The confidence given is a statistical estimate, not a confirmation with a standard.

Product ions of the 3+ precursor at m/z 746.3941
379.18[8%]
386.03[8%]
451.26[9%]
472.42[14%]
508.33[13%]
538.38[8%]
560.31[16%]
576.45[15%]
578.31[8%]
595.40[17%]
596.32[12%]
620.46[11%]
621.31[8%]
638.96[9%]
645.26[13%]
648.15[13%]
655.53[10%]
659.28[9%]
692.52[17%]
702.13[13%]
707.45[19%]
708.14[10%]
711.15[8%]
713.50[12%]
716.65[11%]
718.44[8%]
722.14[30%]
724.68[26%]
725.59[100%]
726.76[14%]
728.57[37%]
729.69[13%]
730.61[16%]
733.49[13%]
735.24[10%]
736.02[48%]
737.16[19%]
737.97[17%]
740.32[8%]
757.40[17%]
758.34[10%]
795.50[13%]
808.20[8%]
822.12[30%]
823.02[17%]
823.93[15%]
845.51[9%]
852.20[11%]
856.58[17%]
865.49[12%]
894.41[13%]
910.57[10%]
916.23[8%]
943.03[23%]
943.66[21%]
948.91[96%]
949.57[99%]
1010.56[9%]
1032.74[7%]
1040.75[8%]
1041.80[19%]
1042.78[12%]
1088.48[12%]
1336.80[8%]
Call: (+304.21)-SVEHVSPDTADAESGK(+304.21)
P(correct): 99%
Other contenders: none
PTMs: a TMTpro tag on the N-terminus and a TMTpro tag on K16
Molecular formula: C82[13C]14H155N21[15N]4O35
Calculated monoisotopic mass: 2236.1469 Da
Explained intensity: 24%
Backbone bonds with an ion: 10 of 15
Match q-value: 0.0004
Neutral mass: 2236.160 Da
Annotation:
b_4²⁺ 379.18
y_1 451.26
b_6²⁺ 472.42
y_2 508.33
b_8²⁺ or y_3-NH3 578.31
y_3 595.40
b_3 620.46
y_10²⁺ 648.15
b_10-H2O²⁺ 655.53
y_4-NH3 707.45
b_11²⁺ 722.14
b_4 or b_12²⁺ 757.40
y_5 795.50
b_13²⁺ 822.12
b_5 856.58
b_15²⁺ 894.41
y_6 910.57
b_6 943.66
b_7 1040.75

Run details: The sample was prepared from Homo sapiens. The digest was prepared with trypsin. Recorded with CID fragmentation (instrument: Orbitrap Fusion). Fragment masses are of low resolution, good to about 0.5 m/z.